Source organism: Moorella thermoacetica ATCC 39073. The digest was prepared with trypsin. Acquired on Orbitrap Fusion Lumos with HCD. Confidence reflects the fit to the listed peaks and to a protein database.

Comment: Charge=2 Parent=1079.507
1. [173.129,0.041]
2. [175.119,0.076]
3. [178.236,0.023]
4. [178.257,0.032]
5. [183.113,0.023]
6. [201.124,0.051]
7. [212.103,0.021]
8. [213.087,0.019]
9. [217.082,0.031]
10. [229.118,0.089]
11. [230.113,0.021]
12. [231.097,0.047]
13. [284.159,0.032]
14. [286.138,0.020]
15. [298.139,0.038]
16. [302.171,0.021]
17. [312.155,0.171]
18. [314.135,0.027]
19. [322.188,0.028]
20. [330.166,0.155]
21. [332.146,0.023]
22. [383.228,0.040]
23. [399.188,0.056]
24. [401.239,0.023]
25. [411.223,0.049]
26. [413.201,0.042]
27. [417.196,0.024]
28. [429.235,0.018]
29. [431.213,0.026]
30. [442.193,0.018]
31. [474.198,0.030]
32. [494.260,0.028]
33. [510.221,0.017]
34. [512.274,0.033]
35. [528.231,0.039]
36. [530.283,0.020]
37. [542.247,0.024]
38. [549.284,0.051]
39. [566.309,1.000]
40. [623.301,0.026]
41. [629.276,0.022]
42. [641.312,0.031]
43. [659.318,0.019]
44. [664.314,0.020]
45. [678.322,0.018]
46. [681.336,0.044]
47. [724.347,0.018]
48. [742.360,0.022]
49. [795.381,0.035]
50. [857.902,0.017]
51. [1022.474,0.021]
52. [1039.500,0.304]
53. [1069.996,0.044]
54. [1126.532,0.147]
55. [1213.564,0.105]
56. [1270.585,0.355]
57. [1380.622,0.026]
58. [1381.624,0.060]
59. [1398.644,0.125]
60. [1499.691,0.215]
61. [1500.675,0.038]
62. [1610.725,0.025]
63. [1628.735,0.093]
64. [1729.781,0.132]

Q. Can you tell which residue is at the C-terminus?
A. Residue: arginine (R).

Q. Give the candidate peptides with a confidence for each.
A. IDTVTETQGSSPFNDPFFR [confident]

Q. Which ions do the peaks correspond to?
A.
y1	175.119
a2	201.124
internal TQ-H2O	212.103
internal DP	213.087
internal DT	217.082
b2	229.118
internal TQ	230.113
internal TE	231.097
a3	302.171
b3-H2O	312.155
internal TET-H2O	314.135
y2	322.188
b3	330.166
internal TET	332.146
a4	401.239
b4-H2O	411.223
internal DTVT	417.196
b4	429.235
internal TVTE	431.213
internal PFND	474.198
b5-H2O	512.274
b5	530.283
y4-NH3	549.284
y4	566.309
b6-H2O	641.312
y5-NH3	664.314
y5	681.336
b7-H2O	742.360
y6	795.381
y8-NH3	1022.474
y8	1039.500
y9	1126.532
y10	1213.564
y11	1270.585
y12-H2O	1380.622
y12-NH3	1381.624
y12	1398.644
y13	1499.691
y14-H2O	1610.725
y14	1628.735
y15	1729.781

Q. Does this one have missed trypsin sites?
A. Zero.